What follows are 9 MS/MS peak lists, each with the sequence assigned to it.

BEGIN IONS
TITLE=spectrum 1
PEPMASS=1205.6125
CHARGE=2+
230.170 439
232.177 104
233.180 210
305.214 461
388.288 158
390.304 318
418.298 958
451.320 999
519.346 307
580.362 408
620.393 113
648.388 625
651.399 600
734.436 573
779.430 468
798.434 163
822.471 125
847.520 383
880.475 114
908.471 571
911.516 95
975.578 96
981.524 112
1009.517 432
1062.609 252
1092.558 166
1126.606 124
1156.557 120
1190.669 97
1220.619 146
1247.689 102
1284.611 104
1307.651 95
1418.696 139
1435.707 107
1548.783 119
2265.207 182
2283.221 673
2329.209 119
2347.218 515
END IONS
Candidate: [TMTpro]-LTEMETM[Oxidation]QSQLM[Oxidation]AEK[TMTpro]
Chance of being right: 99%
Modifications: a TMTpro tag on the N-terminus, oxidation on M7, oxidation on M12 and a TMTpro tag on K15
Molecular formula: C88[13C]14H174N20[15N]4O35S3
Protein: Myosin-9 (Myh9, Q8VDD5)
Fragment ions: 305.21 [cleaved tag] | 390.30 [a1] | 418.30 [b1] | 451.32 [y1] | 519.35 [b2] | 580.36 [y2] | 620.39 [a3] | 648.39 [b3] | 651.40 [y3] | 734.44 [y4-CH4SO] | 779.43 [b4] | 798.43 [y4] | 847.52 [y5-CH4SO] | 880.48 [a5] | 908.47 [b5] | 911.52 [y5] | 975.58 [y6-CH4SO] | 981.52 [a6] | 1009.52 [b6] | 1062.61 [y7-CH4SO] | 1092.56 [b7-CH4SO] | 1126.61 [y7] | 1156.56 [b7] | 1190.67 [y8-CH4SO] | 1220.62 [b8-CH4SO] | 1284.61 [b8] | 1307.65 [b9-CH4SO] | 1435.71 [b10-CH4SO] | 1548.78 [b11-CH4SO]

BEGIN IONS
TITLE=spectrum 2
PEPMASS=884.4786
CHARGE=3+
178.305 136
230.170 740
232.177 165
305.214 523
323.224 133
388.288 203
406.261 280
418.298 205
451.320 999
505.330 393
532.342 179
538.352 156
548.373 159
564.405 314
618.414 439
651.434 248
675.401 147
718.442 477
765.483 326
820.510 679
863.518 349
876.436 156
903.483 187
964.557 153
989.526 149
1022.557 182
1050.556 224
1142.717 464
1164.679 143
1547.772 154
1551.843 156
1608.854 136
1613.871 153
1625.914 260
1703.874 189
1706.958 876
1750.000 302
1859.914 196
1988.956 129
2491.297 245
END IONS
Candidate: [+304.2071]-C[+45.9877]TEENK[+304.2071]QSLGDEVLK[+304.2071]
Chance of being right: 90%
Protein: Neuroblastoma amplified sequence (Nbas, E9Q411)
Fragment ions: 305.21 [cleaved tag] | 451.32 [y1] | 564.41 [y2] | 964.56 [y6] | 1164.68 [y8] | 1859.91 [b11] | 1988.96 [b12]

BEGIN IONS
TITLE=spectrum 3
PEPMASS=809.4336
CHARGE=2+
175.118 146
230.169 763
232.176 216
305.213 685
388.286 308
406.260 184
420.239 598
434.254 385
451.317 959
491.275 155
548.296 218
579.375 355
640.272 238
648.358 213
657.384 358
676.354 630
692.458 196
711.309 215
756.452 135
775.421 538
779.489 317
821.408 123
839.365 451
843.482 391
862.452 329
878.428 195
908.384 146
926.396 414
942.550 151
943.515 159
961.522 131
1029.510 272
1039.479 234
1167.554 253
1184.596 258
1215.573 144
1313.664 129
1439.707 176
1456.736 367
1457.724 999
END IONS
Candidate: [+304.2071]-EGC[+45.9877]AQSLQK[+304.2071]
Chance of being right: 90%
Protein: Leukocyte antigen CD37 (Cd37, Q61470)
Fragment ions: 305.21 [cleaved tag] | 406.26 [a1] | 434.25 [b1] | 451.32 [y1] | 491.28 [b2] | 579.38 [y2] | 640.27 [b3] | 692.46 [y3] | 711.31 [b4] | 779.49 [y4] | 839.37 [b5] | 908.38 [b6-H2O] | 926.40 [b6] | 1039.48 [b7] | 1184.60 [y8]

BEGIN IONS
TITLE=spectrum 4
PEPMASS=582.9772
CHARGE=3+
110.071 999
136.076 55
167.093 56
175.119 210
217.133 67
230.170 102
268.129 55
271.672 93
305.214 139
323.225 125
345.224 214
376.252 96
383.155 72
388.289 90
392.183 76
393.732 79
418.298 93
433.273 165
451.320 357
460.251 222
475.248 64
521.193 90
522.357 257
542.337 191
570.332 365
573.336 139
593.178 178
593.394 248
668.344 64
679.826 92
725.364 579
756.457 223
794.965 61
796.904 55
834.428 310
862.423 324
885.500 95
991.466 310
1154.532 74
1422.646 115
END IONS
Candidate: [+304.2071]-LC[+45.9877]TGHEYAAK[+304.2071]
Chance of being right: 90%
Protein: Calcium/calmodulin-dependent protein kinase type II subunit beta (Camk2b, P28652)
Fragment ions: 110.07 [immonium H] | 136.08 [immonium Y] | 305.21 [cleaved tag] | 418.30 [b1] | 451.32 [y1] | 522.36 [y2] | 593.39 [y3] | 668.34 [b3] | 725.36 [b4] | 756.46 [y4] | 834.43 [a5] | 862.42 [b5] | 885.50 [y5] | 991.47 [b6] | 1154.53 [b7]

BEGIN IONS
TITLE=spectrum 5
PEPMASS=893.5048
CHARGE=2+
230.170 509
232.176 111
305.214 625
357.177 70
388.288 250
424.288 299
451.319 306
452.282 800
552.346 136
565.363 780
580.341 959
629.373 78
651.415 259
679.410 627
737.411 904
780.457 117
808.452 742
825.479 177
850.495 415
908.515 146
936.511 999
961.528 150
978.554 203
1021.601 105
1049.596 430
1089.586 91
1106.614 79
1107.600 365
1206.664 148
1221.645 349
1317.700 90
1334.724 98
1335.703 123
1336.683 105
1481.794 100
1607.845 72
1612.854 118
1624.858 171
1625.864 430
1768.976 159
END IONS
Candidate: [TMTpro]-FQVEQIGDNK[TMTpro]
Chance of being right: 99%
Modifications: a TMTpro tag on the N-terminus and a TMTpro tag on K10
Molecular formula: C67[13C]14H130N16[15N]4O24
Protein: Dystonin (Dst, Q91ZU6)
Fragment ions: 305.21 [cleaved tag] | 357.18 [internal QVE] | 424.29 [a1] | 451.32 [y1] | 452.28 [b1] | 552.35 [a2] | 565.36 [y2] | 580.34 [b2] | 651.42 [a3] | 679.41 [b3] | 737.41 [y4] | 780.46 [a4] | 808.45 [b4] | 850.50 [y5] | 908.52 [a5] | 936.51 [b5] | 961.53 [y6-NH3] | 978.55 [y6] | 1021.60 [a6] | 1049.60 [b6] | 1089.59 [b7-NH3] | 1106.61 [b7] | 1107.60 [y7] | 1206.66 [y8] | 1221.65 [b8] | 1334.72 [y9]

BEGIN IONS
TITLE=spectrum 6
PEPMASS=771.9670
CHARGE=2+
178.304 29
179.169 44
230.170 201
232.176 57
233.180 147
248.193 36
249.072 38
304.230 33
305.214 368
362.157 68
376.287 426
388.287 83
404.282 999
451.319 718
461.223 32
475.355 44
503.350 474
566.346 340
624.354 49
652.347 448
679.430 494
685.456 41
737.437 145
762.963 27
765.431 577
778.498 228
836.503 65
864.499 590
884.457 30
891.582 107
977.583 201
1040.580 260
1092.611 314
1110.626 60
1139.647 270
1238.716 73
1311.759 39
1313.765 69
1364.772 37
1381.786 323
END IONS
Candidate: [+304.2071]-VVC[+45.9877]LVLDK[+304.2071]
Chance of being right: 90%
Fragment ions: 249.07 [internal VC[+45.9877]] | 305.21 [cleaved tag] | 362.16 [internal VC[+45.9877]L] | 376.29 [a1] | 404.28 [b1] | 451.32 [y1] | 461.22 [internal VC[+45.9877]LV] | 475.36 [a2] | 503.35 [b2] | 566.35 [y2] | 624.35 [a3] | 652.35 [b3] | 679.43 [y3] | 737.44 [a4] | 762.96 [p-H2O^2] | 765.43 [b4] | 778.50 [y4] | 836.50 [a5] | 864.50 [b5] | 891.58 [y5] | 977.58 [b6] | 1040.58 [y6] | 1092.61 [b7] | 1139.65 [y7]

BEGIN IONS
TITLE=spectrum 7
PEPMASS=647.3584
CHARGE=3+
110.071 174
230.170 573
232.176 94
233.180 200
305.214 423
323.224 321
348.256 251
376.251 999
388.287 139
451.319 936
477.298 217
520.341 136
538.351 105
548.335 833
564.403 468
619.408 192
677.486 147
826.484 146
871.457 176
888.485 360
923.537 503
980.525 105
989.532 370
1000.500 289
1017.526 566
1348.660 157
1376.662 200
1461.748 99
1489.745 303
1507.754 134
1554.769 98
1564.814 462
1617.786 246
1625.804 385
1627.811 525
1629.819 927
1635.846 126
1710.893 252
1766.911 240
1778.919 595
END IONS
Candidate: [+304.2071]-APSGRDEPC[+45.9877]LLK[+304.2071]
Chance of being right: 90%
Protein: Filamin-B (Flnb, Q80X90)
Fragment ions: 305.21 [cleaved tag] | 348.26 [a1] | 376.25 [b1] | 451.32 [y1] | 564.40 [y2] | 677.49 [y3] | 826.48 [y4] | 871.46 [b6-NH3] | 888.49 [b6] | 923.54 [y5] | 989.53 [a7] | 1000.50 [b7-NH3] | 1017.53 [b7] | 1348.66 [a10] | 1376.66 [b10] | 1461.75 [a11] | 1489.75 [b11] | 1564.81 [y11]

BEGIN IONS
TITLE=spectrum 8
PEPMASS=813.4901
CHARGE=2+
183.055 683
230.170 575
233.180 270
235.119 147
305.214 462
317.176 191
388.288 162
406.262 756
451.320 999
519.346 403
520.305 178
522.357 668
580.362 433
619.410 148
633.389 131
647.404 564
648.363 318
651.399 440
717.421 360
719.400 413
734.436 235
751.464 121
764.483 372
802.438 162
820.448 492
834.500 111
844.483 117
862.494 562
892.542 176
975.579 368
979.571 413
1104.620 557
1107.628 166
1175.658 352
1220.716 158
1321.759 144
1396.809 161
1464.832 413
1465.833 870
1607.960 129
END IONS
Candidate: [TMTpro]-TLQSQLEAK[TMTpro]
Chance of being right: 99%
Modifications: a TMTpro tag on the N-terminus and a TMTpro tag on K9
Molecular formula: C59[13C]14H126N14[15N]4O22
Protein: Golgb1 protein (Golgb1, B2RWW2)
Fragment ions: 305.21 [cleaved tag] | 406.26 [b1] | 451.32 [y1] | 519.35 [b2] | 522.36 [y2] | 619.41 [a3] | 633.39 [y3-H2O] | 647.40 [b3] | 651.40 [y3] | 734.44 [b4] | 764.48 [y4] | 834.50 [a5] | 844.48 [b5-H2O] | 862.49 [b5] | 892.54 [y5] | 975.58 [b6] | 979.57 [y6] | 1104.62 [b7] | 1107.63 [y7] | 1175.66 [b8] | 1220.72 [y8]

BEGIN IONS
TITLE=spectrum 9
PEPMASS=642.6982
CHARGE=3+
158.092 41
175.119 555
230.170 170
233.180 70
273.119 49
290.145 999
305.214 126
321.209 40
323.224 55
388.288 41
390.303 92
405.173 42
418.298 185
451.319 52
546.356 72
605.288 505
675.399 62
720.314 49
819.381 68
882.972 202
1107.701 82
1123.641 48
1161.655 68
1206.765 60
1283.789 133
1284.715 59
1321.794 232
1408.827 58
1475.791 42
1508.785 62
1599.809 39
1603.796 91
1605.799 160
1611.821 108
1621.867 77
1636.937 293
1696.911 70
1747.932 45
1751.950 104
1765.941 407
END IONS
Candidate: [TMTpro]-IQEK[TMTpro]VDSIDDR
Chance of being right: 99%
Modifications: a TMTpro tag on the N-terminus and a TMTpro tag on K4
Molecular formula: C70[13C]14H142N18[15N]4O28
Protein: Spectrin beta chain, non-erythrocytic 1 (Sptbn1, Q62261)
Fragment ions: 158.09 [y1-NH3] | 175.12 [y1] | 273.12 [y2-NH3] | 290.15 [y2] | 305.21 [cleaved tag] | 390.30 [a1] | 405.17 [y3] | 418.30 [b1] | 546.36 [b2] | 605.29 [y5] | 675.40 [b3] | 720.31 [y6] | 819.38 [y7] | 1107.70 [b4] | 1206.77 [b5] | 1321.79 [b6] | 1408.83 [b7] | 1508.79 [y10] | 1636.94 [b9] | 1751.95 [b10]

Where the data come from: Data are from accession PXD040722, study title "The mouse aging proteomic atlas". The sample was prepared from Mus musculus. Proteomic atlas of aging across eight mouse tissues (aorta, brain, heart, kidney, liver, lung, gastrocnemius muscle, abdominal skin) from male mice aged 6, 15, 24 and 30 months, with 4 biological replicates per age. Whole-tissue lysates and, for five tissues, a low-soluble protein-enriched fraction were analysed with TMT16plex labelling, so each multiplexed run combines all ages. Cleavage enzyme: trypsin. The mass spectrometer was Orbitrap Fusion Lumos.